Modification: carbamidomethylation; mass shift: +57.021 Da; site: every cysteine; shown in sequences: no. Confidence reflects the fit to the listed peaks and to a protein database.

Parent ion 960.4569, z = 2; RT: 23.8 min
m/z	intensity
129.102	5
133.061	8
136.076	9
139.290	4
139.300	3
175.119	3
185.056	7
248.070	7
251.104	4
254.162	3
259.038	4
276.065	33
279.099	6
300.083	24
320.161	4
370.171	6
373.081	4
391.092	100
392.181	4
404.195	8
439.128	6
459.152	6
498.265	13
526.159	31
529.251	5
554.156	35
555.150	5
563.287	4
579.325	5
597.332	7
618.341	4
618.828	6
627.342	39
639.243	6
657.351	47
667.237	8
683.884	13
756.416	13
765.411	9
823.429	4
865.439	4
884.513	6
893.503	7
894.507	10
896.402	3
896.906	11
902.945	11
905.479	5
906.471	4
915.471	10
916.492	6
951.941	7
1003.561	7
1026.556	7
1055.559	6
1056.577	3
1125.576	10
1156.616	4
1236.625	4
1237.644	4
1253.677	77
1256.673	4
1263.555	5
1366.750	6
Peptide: DCDYLPTGNKVPRPCK (firm, 99%)
PTMs: only the fixed ones
Molecular formula: C81H130N24O26S2
Calculated monoisotopic mass: 1918.9030 Da
Mass error: -1.9 ppm
Intensity explained: 74%
Bond coverage: 10 of 15
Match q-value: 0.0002
Protein match: Kininogen (LOC106584303, A0A1S3PBB7)
Observed mass: 1918.899 Da
Ions assigned: 129.102 [y1-18]; 136.076 [Imm-Y]; 248.070 [a2]; 251.104 [internal DY-28]; 254.162 [internal PR]; 276.065 [b2]; 279.099 [internal DY]; 370.171 [internal PTGN]; 373.081 [b3-18]; 391.092 [b3]; 392.181 [internal DYL]; 404.195 [y3]; 439.128 [internal CDY]; 498.265 [internal PTGNK]; 526.159 [a4]; 554.156 [b4]; 597.332 [internal PTGNKV]; 618.341 [y11-18(2+)]; 618.828 [y11-17(2+)]; 627.342 [y11(2+)]; 639.243 [a5]; 657.351 [y5]; 667.237 [b5]; 683.884 [y12(2+)]; 756.416 [y6]; 765.411 [y13(2+)]; 884.513 [y7]; 902.945 [y15(2+)]; 951.941 [precursor-17(2+)]; 1156.616 [y10]; 1253.677 [y11]; 1263.555 [b11]; 1366.750 [y12]

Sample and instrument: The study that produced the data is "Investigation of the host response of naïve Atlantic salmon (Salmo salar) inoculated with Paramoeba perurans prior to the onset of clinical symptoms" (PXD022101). The analysed material came from Salmo salar. Recorded for this sample: material: blood serum. Digestion protease: trypsin. Note that the data were acquired on Q Exactive with HCD fragmentation.